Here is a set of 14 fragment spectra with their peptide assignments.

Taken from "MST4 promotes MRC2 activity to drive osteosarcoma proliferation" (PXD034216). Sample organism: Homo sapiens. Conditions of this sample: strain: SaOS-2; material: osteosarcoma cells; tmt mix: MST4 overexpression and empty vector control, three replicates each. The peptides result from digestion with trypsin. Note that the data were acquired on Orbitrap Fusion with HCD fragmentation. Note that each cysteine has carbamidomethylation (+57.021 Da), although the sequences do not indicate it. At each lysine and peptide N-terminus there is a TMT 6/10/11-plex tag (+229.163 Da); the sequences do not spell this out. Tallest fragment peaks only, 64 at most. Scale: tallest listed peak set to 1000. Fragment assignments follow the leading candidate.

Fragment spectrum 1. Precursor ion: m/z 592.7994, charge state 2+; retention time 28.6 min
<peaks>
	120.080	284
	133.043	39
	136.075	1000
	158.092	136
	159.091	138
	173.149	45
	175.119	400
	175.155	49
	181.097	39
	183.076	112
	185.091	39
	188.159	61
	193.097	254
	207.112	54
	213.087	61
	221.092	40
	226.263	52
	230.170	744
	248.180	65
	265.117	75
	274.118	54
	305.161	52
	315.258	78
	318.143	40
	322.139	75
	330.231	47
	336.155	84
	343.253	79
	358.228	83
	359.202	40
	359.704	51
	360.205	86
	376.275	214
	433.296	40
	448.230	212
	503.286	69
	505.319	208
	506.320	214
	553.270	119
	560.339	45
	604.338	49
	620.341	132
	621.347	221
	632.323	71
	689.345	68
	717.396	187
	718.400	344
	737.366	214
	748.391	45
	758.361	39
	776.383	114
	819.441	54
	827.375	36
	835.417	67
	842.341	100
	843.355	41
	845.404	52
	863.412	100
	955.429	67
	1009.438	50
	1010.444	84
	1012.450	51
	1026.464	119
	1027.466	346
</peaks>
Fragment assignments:
175.119  y1 +R
553.270  y5
842.341  y7 +CE
343.253  b1 +L
503.286  b2 +C
632.323  b3 +E
689.345  b4 +G
776.383  b5 +S
863.412  b6 +S
158.092  y1-NH3
305.161  y2-NH3
758.361  b5-H2O
845.404  b6-H2O
315.258  a1
604.338  a3
835.417  a6
322.139  int(SSF)
120.080  F immonium
133.043  C(cam) immonium
230.170  whole tag
Peptide call: LCEGSSFR
Probability correct: 99%
Modified residues: only the fixed ones | Formula: C47[13C]4H82N13[15N]O16S

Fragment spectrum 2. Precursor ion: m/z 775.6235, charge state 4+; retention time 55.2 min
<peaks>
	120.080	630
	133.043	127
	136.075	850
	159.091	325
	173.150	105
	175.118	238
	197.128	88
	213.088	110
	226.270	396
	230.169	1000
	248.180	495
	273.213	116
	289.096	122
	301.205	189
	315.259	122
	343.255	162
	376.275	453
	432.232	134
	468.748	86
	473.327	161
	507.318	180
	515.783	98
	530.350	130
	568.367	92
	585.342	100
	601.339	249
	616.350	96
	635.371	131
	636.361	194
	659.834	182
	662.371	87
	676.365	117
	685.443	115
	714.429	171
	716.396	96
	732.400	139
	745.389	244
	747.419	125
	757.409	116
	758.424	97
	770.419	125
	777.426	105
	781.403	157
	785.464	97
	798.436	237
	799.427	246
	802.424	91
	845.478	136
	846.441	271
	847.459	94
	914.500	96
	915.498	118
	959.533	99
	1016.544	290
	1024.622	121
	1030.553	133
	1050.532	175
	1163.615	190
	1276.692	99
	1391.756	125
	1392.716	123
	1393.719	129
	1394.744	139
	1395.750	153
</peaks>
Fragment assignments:
175.118  y1 +R
601.339  y5
714.429  y6 +I
785.464  y7 +A
914.500  y8 +E
301.205  b1 +A
585.342  b3 +HF
732.400  b4 +F
845.478  b5 +L
1030.553  b7 +GQ
515.783  b7^2+
659.834  b9^2+ +CQ
273.213  a1
120.080  F immonium
133.043  C(cam) immonium
136.075  Y immonium
230.169  whole tag
Peptide call: AHFFLGQCQLEMESYDEAIANLQR
Probability correct: 90%
Modified residues: only the fixed ones | Formula: C133[13C]4H208N35[15N]O42S2

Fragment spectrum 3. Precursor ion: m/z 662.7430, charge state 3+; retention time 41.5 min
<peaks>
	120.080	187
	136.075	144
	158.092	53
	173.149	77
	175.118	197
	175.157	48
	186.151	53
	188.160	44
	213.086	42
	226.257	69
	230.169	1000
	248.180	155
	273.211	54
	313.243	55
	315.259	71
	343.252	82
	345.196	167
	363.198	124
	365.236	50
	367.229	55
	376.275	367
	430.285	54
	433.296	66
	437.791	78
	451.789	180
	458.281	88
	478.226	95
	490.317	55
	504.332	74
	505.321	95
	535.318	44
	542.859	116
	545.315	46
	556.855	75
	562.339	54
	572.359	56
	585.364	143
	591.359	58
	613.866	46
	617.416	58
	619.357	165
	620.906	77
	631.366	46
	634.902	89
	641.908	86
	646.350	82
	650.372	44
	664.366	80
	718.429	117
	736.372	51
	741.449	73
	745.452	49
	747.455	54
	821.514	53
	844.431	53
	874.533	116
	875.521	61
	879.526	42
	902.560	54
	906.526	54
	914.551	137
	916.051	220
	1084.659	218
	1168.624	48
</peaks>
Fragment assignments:
376.275  y1 +K
505.321  y2 +E
619.357  y3 +N
718.429  y4 +V
874.533  y6 +GV
1084.659  y8 +PI
821.514  y11^2+ +LSK
345.196  b1 +D
458.281  b2 +L
545.315  b3 +S
902.560  b4 +K
451.789  b4^2+
556.855  b6^2+ +PI
585.364  b7^2+ +G
634.902  b8^2+ +V
741.449  b10^2+ +VN
430.285  a2
230.169  whole tag
Peptide call: DLSKPIGVVNEK
Probability correct: 99%
Modified residues: only the fixed ones | Formula: C81[13C]12H159N18[15N]3O25

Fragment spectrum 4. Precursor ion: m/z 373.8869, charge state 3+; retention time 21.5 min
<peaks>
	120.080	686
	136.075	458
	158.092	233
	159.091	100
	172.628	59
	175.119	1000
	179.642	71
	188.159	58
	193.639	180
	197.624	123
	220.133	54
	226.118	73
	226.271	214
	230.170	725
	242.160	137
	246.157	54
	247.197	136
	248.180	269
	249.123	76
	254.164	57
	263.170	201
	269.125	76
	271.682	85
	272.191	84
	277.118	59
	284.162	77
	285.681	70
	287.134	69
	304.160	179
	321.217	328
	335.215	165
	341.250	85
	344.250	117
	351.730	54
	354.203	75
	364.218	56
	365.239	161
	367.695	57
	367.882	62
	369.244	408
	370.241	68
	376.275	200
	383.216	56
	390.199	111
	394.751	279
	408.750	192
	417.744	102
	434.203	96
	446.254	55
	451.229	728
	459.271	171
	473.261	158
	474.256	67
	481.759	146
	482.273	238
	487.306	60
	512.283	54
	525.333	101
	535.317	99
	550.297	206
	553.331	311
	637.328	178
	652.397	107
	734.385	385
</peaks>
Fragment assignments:
175.119  y1 +R
304.160  y2 +E
451.229  y3 +F
226.118  y3^2+
550.297  y4 +V
637.328  y5 +S
734.385  y6 +P
367.695  y6^2+
193.639  b1^2+ +R
285.681  b3^2+ +PS
335.215  b4^2+ +V
408.750  b5^2+ +F
158.092  y1-NH3
287.134  y2-NH3
434.203  y3-NH3
553.331  b3-NH3
652.397  b4-NH3
367.882  precursor-H2O^3+
249.123  int(FE-CO)
277.118  int(FE)
284.162  int(PSV)
120.080  F immonium
230.170  whole tag
Peptide call: RPSVFER
Probability correct: 99%
Modified residues: only the fixed ones | Formula: C47[13C]4H83N14[15N]O13

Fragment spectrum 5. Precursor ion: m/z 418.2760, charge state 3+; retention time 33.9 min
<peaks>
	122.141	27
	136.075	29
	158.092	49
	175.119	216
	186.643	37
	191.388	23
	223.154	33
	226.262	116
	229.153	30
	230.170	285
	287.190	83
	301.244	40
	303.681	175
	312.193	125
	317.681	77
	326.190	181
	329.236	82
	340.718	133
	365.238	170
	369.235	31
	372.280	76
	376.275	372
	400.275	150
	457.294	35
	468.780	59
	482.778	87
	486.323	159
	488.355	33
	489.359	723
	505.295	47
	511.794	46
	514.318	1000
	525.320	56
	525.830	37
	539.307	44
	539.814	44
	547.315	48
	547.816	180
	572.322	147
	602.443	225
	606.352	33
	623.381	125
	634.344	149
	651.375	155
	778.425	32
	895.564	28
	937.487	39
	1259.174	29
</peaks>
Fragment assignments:
376.275  y1 +K
489.359  y2 +L
602.443  y3 +L
287.190  b1 +G
400.275  b2 +I
514.318  b3 +N
651.375  b4 +H
326.190  b4^2+
634.344  b4-NH3
317.681  b4-NH3^2+
372.280  a2
486.323  a3
623.381  a4
230.170  whole tag
Peptide call: GINHLLK
Probability correct: 99%
Modified residues: only the fixed ones | Formula: C52[13C]8H103N13[15N]2O13

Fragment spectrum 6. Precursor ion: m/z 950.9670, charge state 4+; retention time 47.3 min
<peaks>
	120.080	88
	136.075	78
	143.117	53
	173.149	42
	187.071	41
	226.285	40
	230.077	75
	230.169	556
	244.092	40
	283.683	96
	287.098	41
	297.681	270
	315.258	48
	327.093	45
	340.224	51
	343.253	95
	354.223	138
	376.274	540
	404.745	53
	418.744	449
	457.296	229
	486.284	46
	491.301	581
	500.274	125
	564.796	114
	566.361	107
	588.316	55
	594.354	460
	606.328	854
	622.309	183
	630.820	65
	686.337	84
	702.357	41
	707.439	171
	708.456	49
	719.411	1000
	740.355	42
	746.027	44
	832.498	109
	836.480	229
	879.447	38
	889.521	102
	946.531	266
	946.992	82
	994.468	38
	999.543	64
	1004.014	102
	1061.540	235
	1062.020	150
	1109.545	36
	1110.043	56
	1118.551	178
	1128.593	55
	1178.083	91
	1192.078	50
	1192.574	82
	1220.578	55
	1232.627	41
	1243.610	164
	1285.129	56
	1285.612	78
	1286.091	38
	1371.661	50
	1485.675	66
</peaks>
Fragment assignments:
376.274  y1 +K
491.301  y2 +D
606.328  y3 +D
719.411  y4 +L
832.498  y5 +I
889.521  y6 +G
946.531  y7 +G
1232.627  y10 +GND
343.253  b1 +I
457.296  b2 +N
594.354  b3 +H
297.681  b3^2+
707.439  b4 +L
354.223  b4^2+
836.480  b5 +E
418.744  b5^2+
999.543  b6 +Y
500.274  b6^2+
1128.593  b7 +E
564.796  b7^2+
1243.610  b8 +D
622.309  b8^2+
1371.661  b9 +Q
686.337  b9^2+
1004.014  b12^2+ +YKD
1118.551  b14^2+ +DN
746.027  b14^3+
1192.078  b15^2+ +F
588.316  y3-H2O
1109.545  b14-H2O^2+
1110.043  b14-NH3^2+
315.258  a1
566.361  a3
187.071  int(GE)
230.077  int(DN)
244.092  int(DQ)
287.098  int(GND)
702.357  int(KDDN)
120.080  F immonium
136.075  Y immonium
230.169  whole tag
1192.574  b15^2+ isotope
Peptide call: INHLEYEDQYKDDNFGEGNDGGILDDK
Probability correct: 99%
Modified residues: only the fixed ones | Formula: C157[13C]12H253N38[15N]3O58

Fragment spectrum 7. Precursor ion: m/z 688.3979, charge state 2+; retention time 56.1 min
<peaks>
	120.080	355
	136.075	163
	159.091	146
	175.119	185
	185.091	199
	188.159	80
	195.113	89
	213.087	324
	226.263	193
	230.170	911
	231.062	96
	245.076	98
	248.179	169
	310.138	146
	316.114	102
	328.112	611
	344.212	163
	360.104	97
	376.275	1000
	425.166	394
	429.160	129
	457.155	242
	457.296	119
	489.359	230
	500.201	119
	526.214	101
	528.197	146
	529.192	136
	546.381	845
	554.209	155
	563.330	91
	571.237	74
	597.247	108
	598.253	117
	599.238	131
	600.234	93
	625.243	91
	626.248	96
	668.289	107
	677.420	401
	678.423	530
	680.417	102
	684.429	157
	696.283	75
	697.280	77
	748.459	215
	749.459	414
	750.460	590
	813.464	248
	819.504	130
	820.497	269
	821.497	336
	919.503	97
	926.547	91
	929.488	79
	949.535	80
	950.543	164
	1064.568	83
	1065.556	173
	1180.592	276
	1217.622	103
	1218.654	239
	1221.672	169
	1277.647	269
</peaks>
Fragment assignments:
175.119  y1 +R
563.330  y4 +LFQ
919.503  y7 +LNE
344.212  b1 +N
457.296  b2 +I
684.429  b4 +LN
813.464  b5 +E
926.547  b6 +L
120.080  F immonium
230.170  whole tag
Peptide call: NILNELFQR
Probability correct: 90%
Modified residues: only the fixed ones | Formula: C59[13C]4H103N16[15N]O17

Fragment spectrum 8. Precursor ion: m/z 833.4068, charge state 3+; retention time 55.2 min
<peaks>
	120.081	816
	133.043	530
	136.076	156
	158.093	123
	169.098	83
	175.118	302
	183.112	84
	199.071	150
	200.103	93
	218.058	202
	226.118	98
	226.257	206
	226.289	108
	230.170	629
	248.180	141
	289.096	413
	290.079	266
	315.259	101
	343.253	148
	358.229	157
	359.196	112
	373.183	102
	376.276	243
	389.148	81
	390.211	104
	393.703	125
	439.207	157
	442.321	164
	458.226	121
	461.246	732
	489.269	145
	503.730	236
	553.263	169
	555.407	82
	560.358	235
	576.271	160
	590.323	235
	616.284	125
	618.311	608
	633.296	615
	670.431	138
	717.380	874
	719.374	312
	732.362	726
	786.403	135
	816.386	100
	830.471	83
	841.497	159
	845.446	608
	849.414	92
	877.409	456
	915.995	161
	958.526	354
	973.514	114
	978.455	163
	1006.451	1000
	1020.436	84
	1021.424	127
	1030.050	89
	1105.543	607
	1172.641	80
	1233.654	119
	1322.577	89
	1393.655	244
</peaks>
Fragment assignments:
175.118  y1 +R
390.211  y3 +QS
461.246  y4 +A
576.271  y5 +D
633.296  y6 +G
732.362  y7 +V
845.446  y8 +I
958.526  y9 +L
1233.654  y12 +GAF
358.229  b1 +Q
489.269  b2 +M
618.311  b3 +E
717.380  b4 +V
877.409  b5 +C
1006.451  b6 +E
1322.577  b9 +VCG
158.093  y1-NH3
373.183  y3-NH3
849.414  a5
978.455  a6
200.103  int(AQ)
218.058  int(CG)
289.096  int(CGA)
290.079  int(CE)
389.148  int(EVC)
120.081  F immonium
133.043  C(cam) immonium
230.170  whole tag
Peptide call: QMEVCEVCGAFLIVGDAQSR
Probability correct: 99%
Modified residues: only the fixed ones | Formula: C102[13C]4H173N28[15N]O34S3

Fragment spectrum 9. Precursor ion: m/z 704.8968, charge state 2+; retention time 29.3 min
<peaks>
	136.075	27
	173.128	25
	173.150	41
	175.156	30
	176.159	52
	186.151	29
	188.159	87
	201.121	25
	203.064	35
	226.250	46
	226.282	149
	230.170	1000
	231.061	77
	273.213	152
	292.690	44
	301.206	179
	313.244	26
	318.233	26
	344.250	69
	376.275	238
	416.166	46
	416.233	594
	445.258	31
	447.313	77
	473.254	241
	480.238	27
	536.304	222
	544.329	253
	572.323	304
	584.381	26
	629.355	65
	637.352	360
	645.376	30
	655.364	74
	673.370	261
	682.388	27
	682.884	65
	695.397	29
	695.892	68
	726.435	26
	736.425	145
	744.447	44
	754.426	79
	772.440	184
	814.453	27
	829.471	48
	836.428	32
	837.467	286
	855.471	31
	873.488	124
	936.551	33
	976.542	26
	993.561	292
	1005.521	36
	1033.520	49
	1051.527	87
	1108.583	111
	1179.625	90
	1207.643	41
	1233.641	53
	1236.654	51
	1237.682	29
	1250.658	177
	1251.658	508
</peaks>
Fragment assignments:
376.275  y1 +K
536.304  y2 +C
637.352  y3 +T
736.425  y4 +V
837.467  y5 +T
993.561  y7 +GV
1108.583  y8 +D
301.206  b1 +A
416.233  b2 +D
473.254  b3 +G
572.323  b4 +V
673.370  b5 +T
772.440  b6 +V
873.488  b7 +T
1033.520  b8 +C
655.364  b5-H2O
754.426  b6-H2O
855.471  b7-H2O
273.213  a1
445.258  a3
544.329  a4
645.376  a5
744.447  a6
1005.521  a8
695.892  precursor-H2O^2+
173.128  int(VT-CO)
201.121  int(VT)
230.170  whole tag
Peptide call: ADGVTVTCK
Probability correct: 99%
Modified residues: only the fixed ones | Formula: C54[13C]8H107N13[15N]2O19S

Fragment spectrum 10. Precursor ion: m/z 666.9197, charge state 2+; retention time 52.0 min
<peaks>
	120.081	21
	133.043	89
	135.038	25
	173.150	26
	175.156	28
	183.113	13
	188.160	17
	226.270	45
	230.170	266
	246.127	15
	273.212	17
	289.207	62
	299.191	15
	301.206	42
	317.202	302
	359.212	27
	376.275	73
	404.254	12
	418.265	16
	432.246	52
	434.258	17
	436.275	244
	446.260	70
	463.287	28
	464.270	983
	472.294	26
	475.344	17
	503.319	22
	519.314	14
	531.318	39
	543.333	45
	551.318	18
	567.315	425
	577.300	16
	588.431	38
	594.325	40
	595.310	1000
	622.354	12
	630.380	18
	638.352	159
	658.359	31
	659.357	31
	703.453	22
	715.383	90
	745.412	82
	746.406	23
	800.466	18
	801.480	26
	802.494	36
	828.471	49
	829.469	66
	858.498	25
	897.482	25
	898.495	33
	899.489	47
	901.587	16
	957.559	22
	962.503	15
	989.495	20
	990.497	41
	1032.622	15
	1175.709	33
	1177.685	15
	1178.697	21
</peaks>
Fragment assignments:
376.275  y1 +K
475.344  y2 +V
588.431  y3 +L
703.453  y4 +D
901.587  y6 +VV
1032.622  y7 +M
301.206  b1 +A
432.246  b2 +M
531.318  b3 +V
630.380  b4 +V
745.412  b5 +D
858.498  b6 +L
957.559  b7 +V
273.212  a1
404.254  a2
503.319  a3
230.170  whole tag
Peptide call: AMVVDLVK
Probability correct: 90%
Modified residues: only the fixed ones | Formula: C55[13C]8H111N11[15N]2O15S

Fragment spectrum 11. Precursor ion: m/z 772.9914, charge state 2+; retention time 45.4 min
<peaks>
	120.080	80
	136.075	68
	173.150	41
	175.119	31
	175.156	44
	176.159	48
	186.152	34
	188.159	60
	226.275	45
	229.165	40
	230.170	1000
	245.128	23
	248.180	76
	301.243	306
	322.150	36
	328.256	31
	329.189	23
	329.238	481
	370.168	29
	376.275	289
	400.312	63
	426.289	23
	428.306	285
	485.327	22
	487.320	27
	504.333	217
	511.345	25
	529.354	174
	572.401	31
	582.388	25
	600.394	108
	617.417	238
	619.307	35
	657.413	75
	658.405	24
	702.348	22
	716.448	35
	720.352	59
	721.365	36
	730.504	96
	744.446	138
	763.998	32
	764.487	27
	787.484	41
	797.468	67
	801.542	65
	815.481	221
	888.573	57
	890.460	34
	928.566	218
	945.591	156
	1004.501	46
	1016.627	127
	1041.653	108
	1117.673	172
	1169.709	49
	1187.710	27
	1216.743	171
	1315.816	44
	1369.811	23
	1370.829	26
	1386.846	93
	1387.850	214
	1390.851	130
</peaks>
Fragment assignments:
376.275  y1 +K
504.333  y2 +Q
617.417  y3 +L
730.504  y4 +I
801.542  y5 +A
888.573  y6 +S
945.591  y7 +G
1016.627  y8 +A
1117.673  y9 +T
1216.743  y10 +V
329.238  b1 +V
428.306  b2 +V
529.354  b3 +T
600.394  b4 +A
657.413  b5 +G
744.446  b6 +S
815.481  b7 +A
928.566  b8 +I
1041.653  b9 +L
1169.709  b10 +Q
511.345  b3-H2O
797.468  b7-H2O
301.243  a1
400.312  a2
716.448  a6
787.484  a7
230.170  whole tag
Peptide call: VVTAGSAILQK
Probability correct: 99%
Modified residues: only the fixed ones | Formula: C64[13C]8H127N15[15N]2O19

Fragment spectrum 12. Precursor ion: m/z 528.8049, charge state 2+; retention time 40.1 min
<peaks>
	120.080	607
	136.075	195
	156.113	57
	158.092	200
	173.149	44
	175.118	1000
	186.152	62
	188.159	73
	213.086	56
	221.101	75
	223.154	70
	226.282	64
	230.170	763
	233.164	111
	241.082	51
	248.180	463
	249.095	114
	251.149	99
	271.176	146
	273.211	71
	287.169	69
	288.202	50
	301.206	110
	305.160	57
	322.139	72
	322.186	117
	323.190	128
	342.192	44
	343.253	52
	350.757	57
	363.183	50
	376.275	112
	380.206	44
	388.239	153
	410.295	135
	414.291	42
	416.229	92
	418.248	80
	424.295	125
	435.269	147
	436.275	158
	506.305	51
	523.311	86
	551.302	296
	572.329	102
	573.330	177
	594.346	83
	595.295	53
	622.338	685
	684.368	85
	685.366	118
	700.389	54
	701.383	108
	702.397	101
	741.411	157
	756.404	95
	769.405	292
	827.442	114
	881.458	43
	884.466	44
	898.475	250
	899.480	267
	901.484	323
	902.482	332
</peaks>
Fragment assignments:
175.118  y1 +R
288.202  y2 +L
435.269  y3 +F
506.305  y4 +A
756.404  y6 +SY
301.206  b1 +A
388.239  b2 +S
551.302  b3 +Y
622.338  b4 +A
769.405  b5 +F
158.092  y1-NH3
271.176  y2-NH3
418.248  y3-NH3
273.211  a1
523.311  a3
594.346  a4
741.411  a5
322.139  int(SYA)
120.080  F immonium
136.075  Y immonium
230.170  whole tag
Peptide call: ASYAFLR
Probability correct: 98%
Modified residues: only the fixed ones | Formula: C47[13C]4H78N11[15N]O12

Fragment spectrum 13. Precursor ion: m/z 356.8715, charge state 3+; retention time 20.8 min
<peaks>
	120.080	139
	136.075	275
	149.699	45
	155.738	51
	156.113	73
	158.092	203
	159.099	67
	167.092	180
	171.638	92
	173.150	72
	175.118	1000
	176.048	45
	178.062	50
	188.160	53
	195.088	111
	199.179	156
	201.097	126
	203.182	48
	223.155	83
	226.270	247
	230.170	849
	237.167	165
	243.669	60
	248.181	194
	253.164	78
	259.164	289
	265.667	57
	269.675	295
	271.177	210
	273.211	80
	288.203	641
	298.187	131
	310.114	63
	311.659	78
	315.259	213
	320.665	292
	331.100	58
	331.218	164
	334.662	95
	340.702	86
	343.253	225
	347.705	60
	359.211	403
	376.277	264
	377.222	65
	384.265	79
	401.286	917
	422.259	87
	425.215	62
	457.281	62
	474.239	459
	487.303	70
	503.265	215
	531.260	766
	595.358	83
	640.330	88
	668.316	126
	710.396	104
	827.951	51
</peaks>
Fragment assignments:
175.118  y1 +R
288.203  y2 +L
401.286  y3 +I
269.675  y4^2+ +H
595.358  y5 +G
298.187  y5^2+
710.396  y6 +D
359.211  b1 +E
474.239  b2 +D
531.260  b3 +G
668.316  b4 +H
334.662  b4^2+
158.092  y1-NH3
271.177  y2-NH3
384.265  y3-NH3
331.218  a1
503.265  a3
167.092  int(GH-CO)
195.088  int(GH)
310.114  int(DGH)
230.170  whole tag
Peptide call: EDGHILR
Probability correct: 99%
Modified residues: only the fixed ones | Formula: C43[13C]4H78N13[15N]O14

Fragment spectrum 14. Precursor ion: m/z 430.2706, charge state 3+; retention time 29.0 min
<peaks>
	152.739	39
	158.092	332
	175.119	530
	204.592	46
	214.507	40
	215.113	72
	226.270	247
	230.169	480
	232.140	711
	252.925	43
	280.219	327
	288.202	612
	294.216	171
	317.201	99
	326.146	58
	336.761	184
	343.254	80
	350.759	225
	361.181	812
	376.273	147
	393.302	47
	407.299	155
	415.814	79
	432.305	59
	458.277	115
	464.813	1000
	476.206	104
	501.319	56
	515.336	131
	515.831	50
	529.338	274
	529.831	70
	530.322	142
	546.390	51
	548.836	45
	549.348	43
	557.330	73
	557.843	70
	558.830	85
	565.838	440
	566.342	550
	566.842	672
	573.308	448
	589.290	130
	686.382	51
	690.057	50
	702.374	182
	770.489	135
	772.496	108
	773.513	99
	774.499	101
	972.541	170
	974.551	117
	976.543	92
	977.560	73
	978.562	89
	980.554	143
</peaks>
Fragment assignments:
175.119  y1 +R
232.140  y2 +G
361.181  y3 +E
476.206  y4 +D
589.290  y5 +L
702.374  y6 +L
294.216  b1^2+ +K
350.759  b2^2+ +L
407.299  b3^2+ +L
464.813  b4^2+ +D
529.338  b5^2+ +E
557.843  b6^2+ +G
158.092  y1-NH3
215.113  y2-NH3
548.836  b6-H2O^2+
230.169  whole tag
Peptide call: KLLDEGR
Probability correct: 99%
Modified residues: only the fixed ones | Formula: C51[13C]8H103N13[15N]2O16